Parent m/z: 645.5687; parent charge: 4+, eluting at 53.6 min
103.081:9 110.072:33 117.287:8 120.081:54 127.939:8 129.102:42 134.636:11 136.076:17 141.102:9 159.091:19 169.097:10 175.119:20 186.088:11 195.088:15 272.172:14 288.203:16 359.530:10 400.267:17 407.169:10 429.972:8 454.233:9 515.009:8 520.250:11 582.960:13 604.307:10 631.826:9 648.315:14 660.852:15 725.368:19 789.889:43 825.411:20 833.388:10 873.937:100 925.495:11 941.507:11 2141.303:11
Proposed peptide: GHPDLQGQPAEEIFESVGDRELR
P(correct): 0.99
PTMs: none | Chemical formula: C110H171N33O39 | Theoretical neutral mass: 2578.2412 Da | Matched intensity: 67% | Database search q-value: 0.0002 | Protein: Protein ERGIC-53 (LMAN1, P49257) | Neutral mass: 2578.246 Da
Peak assignments: 110.072 = immonium H; 120.081 = immonium F; 141.102 = PA-CO internal; 169.097 = PA internal; 175.119 = y1; 186.088 = QG internal; 195.088 = b2; 288.203 = y2; 407.169 = b4; 454.233 = PDLQ internal; 520.250 = b5; 582.960 = y15^3; 604.307 = y10^2; 648.315 = b6; 660.852 = y11^2; 725.368 = y12^2; 789.889 = y13^2; 825.411 = y14^2; 833.388 = b8; 873.937 = y15^2

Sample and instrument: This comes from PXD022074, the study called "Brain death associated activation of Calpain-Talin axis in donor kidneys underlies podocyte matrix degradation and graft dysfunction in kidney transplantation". Sample source (organism): Homo sapiens. Sample details: run type: fraction series; material: kidney cortex biopsy, pooled; fraction: gel slice 13. Protease used: trypsin. For these measurements the instrument was Q Exactive HF.